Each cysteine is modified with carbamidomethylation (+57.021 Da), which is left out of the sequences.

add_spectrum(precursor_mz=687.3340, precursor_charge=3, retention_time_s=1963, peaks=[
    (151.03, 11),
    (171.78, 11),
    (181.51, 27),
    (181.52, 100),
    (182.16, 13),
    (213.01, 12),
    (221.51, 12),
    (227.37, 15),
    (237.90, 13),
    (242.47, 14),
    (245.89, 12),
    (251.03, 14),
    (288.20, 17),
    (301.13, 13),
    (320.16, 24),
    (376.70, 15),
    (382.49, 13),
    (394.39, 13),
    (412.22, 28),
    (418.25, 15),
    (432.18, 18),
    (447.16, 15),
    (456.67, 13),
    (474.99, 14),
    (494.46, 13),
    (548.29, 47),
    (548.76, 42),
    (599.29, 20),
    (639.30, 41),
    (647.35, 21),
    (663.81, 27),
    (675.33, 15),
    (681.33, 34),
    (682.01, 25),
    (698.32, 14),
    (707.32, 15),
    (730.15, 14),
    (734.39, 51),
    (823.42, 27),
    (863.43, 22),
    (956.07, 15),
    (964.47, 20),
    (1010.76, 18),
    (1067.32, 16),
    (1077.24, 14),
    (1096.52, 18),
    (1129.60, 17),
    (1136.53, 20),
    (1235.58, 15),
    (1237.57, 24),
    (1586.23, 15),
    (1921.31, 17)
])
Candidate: MVRHDLATGDTESVMELR
Match probability: 99%
Modifications: none; Molecular formula: C84H142N26O30S2; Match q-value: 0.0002; Species: Chlamydomonas reinhardtii; Measured neutral mass: 2058.980 Da; Residues whose order the peaks leave open: M1-D5, G9-D10, M15-E16, L17-R18
Marked peaks:
m/z 288.20: y2
m/z 320.16: b5++
m/z 376.70: b6++
m/z 412.22: b7++
m/z 548.29: y4
m/z 548.76: b10++
m/z 599.29: b11++
m/z 639.30: b5
m/z 647.35: y5
m/z 663.81: b12++
m/z 681.33: parent-H2O+++
m/z 698.32: b13-H2O++
m/z 707.32: b13++
m/z 734.39: y6
m/z 823.42: b7
m/z 863.43: y7
m/z 964.47: y8
m/z 1096.52: b10
m/z 1136.53: y10
m/z 1237.57: y11

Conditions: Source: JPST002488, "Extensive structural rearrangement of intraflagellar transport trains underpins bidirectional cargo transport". The sample material stems from Chlamydomonas reinhardtii. Sample details: strain: CC-4422 (dhc1b-3, mt+); genotype: dhc1b-3 temperature-sensitive dynein-2 heavy chain mutant; material: cilia; treatment: 34 °C for 10 hours, in situ DSSO cross-linking; medium: Tris-acetate-phosphate (TAP); extract: DSSO cross-linked peptides, size exclusion chromatography fraction; fraction: SEC C4. The digesting enzyme was trypsin. Acquisition instrument: Orbitrap Eclipse.